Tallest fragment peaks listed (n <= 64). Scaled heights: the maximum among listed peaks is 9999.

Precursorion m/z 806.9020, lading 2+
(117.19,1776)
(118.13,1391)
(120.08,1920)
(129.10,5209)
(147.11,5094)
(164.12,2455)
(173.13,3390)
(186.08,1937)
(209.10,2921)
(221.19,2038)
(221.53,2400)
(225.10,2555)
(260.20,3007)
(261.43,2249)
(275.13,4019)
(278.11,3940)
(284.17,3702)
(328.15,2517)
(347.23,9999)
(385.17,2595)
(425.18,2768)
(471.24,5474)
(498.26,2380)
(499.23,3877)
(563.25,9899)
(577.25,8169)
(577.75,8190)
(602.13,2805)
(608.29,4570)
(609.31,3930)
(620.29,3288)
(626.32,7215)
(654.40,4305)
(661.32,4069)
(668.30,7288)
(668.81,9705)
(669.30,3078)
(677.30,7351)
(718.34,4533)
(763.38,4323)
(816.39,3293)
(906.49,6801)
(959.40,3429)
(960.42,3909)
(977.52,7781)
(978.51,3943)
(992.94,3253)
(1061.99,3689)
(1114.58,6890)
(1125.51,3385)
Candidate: VFDHHAHDGHISLK
Match probability: 0.99
Runners-up: none
Formula: C72H105N23O20
Intensity explained: 51%
Cleavages seen: 9 of 13
Stretches of unproven order: V1-D3, H7-D8, G9-H10
Marked peaks: y1+ at 147.11 | y2+ at 260.20 | y3+ at 347.23 | y6+ at 654.40 | y8+ at 906.49 | y9+ at 977.52 | y10+ at 1114.58 | y11++ at 626.32 | b4+ at 499.23 | b8+ at 959.40 | b10++ at 577.25 | b12++ at 677.30 | y1-H2O+ at 129.10 | b12-H2O++ at 668.30 | a4+ at 471.24 | immonium F at 120.08 | b10++ isotope at 577.75 | b12-H2O++ isotope at 668.81

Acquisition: Protease: trypsin. Fragmented by HCD.